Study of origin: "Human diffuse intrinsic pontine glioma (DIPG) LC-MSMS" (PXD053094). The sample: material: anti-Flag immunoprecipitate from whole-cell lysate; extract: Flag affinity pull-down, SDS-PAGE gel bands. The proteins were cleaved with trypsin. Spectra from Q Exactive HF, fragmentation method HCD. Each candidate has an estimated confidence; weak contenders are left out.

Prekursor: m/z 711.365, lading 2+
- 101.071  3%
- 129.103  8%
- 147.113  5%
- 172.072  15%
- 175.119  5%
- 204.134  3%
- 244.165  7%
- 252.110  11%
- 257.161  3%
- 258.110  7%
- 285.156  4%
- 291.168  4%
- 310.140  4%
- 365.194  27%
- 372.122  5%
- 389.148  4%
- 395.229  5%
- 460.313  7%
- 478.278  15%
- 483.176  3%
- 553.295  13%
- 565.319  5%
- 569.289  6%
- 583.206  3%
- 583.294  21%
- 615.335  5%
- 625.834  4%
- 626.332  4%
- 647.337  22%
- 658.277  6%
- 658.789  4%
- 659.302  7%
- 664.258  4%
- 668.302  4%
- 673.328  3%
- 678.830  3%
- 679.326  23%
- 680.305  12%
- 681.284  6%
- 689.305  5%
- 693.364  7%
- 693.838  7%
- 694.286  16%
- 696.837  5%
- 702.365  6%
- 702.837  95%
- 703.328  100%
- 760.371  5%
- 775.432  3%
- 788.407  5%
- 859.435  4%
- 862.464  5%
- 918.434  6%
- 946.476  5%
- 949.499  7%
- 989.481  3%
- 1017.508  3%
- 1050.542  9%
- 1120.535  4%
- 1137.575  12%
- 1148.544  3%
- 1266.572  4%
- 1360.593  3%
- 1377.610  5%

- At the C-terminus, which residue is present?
  That is lysine (K).

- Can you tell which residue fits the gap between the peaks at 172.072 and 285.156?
  For a gap of 113.084, the match is leucine or isoleucine (L/I), with residue mass 113.084.

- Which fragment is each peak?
  129.103 = y1-H2O | 147.113 = y1 | 172.072 = b2 | 204.134 = y2 | 257.161 = a3 | 285.156 = b3 | 291.168 = y3 | 569.289 = y12 2+ | 625.834 = y13 2+ | 626.332 = y13 2+ 13C | 647.337 = y7 | 702.365 = parent-H2O 2+ | 775.432 = y8 | 862.464 = y9 | 949.499 = y10 | 1050.542 = y11 | 1137.575 = y12

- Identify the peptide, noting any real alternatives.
  GNISTSSKPASTSGK
Confidence in the match: 99%

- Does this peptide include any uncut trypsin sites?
  Missed sites: 0.

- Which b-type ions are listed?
  b2 and b3.

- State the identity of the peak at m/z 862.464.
  The ion observed at m/z 862.464 is y9. It represents the last 9 residues (SKPASTSGK), charge 1+.

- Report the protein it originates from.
  E3 ubiquitin-protein ligase MYCBP2 (MYCBP2, O75592), residues 2717 to 2731.